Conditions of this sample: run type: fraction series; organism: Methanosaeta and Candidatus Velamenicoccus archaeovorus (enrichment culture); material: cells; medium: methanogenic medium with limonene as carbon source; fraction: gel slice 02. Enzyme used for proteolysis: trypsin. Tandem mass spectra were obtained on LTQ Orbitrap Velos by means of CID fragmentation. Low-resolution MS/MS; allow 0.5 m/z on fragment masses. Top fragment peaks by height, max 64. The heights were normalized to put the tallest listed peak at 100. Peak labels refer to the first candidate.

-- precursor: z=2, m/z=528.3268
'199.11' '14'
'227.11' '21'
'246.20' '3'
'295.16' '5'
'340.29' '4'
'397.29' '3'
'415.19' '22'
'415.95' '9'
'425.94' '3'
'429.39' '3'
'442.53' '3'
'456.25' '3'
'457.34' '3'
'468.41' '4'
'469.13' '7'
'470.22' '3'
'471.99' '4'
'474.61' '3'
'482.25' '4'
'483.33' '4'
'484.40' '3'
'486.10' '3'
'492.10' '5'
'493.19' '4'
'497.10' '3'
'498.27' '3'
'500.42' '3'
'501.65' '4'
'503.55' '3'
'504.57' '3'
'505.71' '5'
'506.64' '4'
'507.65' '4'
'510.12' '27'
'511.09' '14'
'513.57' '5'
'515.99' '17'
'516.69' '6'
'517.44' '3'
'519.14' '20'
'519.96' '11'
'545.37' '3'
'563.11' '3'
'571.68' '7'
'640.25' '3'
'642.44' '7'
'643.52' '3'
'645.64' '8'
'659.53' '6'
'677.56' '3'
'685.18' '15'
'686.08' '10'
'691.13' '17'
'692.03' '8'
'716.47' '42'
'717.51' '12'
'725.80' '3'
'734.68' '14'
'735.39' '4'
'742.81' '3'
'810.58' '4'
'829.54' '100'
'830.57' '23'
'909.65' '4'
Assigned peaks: y2 +VK (246.20), y5 +EAV (545.37), y7 +GN (716.47), y8 +I (829.54), y8^2+ (415.19), b2 +LL (227.11), b3 +I (340.29), b4 +G (397.29), b6 +NE (640.25), b8 +AV (810.58), b9 +V (909.65), y6-17 (642.44), a2 (199.11), prec-18^2+ (519.14), y6-17 isotope (643.52), y7 isotope (717.51), y8 isotope (830.57)
Rank 1: LLIGNEAVVK (confidence 0.99)
Calculated monoisotopic mass: 1054.6386 Da
Mass error: +0.4 ppm
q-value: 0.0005
Neutral mass: 1054.639 Da
Order not fixed by the main ion series: A7-V8